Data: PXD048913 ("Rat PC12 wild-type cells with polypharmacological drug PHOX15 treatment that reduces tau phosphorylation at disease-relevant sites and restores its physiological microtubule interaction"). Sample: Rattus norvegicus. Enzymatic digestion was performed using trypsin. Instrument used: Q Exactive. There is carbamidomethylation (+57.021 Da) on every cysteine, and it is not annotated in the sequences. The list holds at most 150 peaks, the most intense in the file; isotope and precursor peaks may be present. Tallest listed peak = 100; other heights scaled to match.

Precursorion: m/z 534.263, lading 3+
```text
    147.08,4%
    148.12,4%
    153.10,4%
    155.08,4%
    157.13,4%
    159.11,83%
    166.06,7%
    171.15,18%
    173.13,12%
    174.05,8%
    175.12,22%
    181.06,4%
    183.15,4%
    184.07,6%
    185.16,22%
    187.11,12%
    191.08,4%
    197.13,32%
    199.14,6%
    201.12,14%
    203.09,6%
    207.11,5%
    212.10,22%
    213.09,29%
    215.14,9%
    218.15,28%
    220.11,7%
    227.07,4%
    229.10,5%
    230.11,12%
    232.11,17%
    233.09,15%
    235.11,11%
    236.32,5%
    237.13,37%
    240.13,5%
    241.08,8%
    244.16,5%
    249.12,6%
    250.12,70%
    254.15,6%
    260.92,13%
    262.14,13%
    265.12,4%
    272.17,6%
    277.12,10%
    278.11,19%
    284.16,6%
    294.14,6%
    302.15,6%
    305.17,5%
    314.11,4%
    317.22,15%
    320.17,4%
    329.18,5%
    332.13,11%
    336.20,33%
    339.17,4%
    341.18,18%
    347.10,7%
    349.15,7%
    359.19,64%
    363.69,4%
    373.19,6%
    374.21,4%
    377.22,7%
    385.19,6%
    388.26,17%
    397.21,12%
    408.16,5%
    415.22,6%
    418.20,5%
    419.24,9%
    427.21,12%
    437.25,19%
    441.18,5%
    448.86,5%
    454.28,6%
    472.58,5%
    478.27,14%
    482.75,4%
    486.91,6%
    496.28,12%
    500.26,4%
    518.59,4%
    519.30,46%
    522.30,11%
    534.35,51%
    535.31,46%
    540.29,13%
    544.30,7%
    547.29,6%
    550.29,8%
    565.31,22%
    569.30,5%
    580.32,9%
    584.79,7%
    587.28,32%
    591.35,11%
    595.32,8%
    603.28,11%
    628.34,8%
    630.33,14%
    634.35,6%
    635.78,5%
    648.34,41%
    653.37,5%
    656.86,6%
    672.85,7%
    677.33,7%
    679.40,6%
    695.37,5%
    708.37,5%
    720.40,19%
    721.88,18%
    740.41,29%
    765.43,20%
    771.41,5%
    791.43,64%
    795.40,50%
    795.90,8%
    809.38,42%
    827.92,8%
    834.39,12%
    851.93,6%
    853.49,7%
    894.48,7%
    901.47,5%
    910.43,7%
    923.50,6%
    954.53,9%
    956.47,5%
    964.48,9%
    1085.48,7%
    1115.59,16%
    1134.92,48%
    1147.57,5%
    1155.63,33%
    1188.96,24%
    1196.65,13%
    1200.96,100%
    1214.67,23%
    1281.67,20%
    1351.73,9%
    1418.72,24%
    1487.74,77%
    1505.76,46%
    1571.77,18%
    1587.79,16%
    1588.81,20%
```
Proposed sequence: GECVGGSTLSLLHDR, probability 90%
Matched intensity: 7% | Precursor neutral mass: 1599.767 Da
Ion assignments: 175.12 (y(1)); 262.14 (y(4)-17^2); 347.10 (b(3)); 427.21 (y(3)); 540.29 (y(4)); 569.30 (y(11)-18^2); 653.37 (y(5)); 740.41 (y(6)); 853.49 (y(7)); 954.53 (y(8)); 1155.63 (y(11))